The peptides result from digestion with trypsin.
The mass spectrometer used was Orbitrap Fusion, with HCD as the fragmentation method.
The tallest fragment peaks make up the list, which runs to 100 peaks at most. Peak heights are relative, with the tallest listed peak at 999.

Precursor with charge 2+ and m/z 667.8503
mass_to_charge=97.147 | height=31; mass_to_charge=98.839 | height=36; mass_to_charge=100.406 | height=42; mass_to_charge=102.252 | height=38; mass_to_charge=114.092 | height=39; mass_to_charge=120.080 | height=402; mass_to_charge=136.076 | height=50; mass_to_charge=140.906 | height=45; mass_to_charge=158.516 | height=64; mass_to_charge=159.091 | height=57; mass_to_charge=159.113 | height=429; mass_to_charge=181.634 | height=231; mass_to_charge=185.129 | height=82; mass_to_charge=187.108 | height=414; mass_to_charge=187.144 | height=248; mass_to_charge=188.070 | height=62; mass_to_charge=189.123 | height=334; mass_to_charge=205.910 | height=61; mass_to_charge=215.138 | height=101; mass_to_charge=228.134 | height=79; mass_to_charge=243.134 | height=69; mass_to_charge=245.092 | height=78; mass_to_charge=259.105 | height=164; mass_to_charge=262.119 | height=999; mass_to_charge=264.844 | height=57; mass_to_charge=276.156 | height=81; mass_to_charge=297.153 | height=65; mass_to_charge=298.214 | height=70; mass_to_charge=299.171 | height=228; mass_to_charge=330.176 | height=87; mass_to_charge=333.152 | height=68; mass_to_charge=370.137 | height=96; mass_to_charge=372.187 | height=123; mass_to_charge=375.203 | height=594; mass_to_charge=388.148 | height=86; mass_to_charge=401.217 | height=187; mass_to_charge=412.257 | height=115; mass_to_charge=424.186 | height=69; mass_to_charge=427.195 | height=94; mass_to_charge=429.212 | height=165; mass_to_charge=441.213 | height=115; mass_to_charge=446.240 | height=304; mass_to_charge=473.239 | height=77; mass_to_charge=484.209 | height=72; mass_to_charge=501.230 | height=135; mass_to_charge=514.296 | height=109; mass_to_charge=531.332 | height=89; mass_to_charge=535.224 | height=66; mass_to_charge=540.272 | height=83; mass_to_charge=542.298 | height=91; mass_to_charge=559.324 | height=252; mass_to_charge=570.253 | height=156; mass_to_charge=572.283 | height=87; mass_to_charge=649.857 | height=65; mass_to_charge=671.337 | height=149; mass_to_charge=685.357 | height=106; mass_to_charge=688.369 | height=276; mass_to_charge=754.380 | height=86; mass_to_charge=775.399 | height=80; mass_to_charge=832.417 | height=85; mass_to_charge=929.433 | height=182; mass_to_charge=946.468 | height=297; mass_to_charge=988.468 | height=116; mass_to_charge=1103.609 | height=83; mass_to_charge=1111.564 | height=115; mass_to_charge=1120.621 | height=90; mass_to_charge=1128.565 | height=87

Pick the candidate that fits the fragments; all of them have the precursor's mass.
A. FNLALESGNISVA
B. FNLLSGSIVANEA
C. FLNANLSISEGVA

A - FNLALESGNISVA.

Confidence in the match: almost certain, 99%
Ions assigned: 189.123 (y2), 276.156 (y3), 262.119 (b2), 375.203 (b3), 446.240 (b4), 559.324 (b5), 688.369 (b6), 775.399 (b7), 832.417 (b8), 946.468 (b9), 245.092 (b2-NH3), 429.212 (b4-NH3), 542.298 (b5-NH3), 671.337 (b6-NH3), 929.433 (b9-NH3), 1128.565 (b11-H2O), 531.332 (a5), 159.113 (int SV-CO), 185.129 (int LA), 187.108 (int SV), 215.138 (int LE-CO), 228.134 (int NL), 243.134 (int LE), 259.105 (int SGN), 298.214 (int LAL), 299.171 (int NLA), 372.187 (int SGNI), 388.148 (int ESGN), 412.257 (int NLAL), 120.080 (imm. F)